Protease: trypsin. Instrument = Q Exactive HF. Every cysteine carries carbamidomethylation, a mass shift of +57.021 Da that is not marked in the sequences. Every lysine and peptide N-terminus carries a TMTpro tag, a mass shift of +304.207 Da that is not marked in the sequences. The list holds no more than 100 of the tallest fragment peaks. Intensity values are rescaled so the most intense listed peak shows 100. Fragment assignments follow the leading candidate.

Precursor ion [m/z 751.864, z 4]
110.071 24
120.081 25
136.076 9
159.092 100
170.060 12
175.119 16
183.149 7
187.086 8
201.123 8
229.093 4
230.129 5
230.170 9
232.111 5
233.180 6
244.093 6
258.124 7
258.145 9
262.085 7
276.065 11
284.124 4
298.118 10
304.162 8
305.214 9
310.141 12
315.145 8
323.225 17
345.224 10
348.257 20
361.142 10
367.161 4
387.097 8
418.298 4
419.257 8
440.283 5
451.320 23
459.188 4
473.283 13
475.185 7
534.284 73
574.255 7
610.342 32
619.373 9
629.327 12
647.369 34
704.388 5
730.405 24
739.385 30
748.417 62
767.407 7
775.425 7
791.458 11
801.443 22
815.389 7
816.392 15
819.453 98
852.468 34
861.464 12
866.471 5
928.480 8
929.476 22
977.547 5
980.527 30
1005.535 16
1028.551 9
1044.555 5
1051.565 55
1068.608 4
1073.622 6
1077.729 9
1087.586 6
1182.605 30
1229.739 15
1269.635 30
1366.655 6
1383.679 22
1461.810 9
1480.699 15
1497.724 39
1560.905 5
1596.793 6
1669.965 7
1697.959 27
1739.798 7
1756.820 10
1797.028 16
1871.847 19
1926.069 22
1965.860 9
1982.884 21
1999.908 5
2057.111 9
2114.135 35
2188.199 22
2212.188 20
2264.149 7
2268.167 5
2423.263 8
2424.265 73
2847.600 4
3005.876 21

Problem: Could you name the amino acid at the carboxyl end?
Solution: Arginine, i.e. R.

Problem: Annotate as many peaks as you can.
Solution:
110.071: H immonium
159.092: W immonium
175.119: y1
229.093: int(NN)
230.129: int(AW-CO)
244.093: int(QD)
258.124: int(AW)
276.065: int(DC)
305.214: tag ion
315.145: int(WQ)
345.224: y3
419.257: b1
473.283: y4
534.284: b2
610.342: y5
619.373: a3
647.369: b3
730.405: b4-H2O
739.385: y6
748.417: b4
791.458: a5
801.443: b5-H2O
819.453: b5
852.468: y7
980.527: y8
1005.535: b6
1051.565: y9
1182.605: y10
1269.635: y11
1366.655: y12-NH3
1383.679: y12
1480.699: y13-NH3
1497.724: y13
1596.793: y14
1739.798: y15-NH3
1756.820: y15
1871.847: y16
1982.884: y17-NH3
1999.908: y17

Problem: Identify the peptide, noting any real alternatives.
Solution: NDITAWQDCVNNSMAQLEHQAVR (99%)

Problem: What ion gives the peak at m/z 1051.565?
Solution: The peak at m/z 1051.565 is assigned to y9, which represents the last 9 residues (AQLEHQAVR), charge 1+.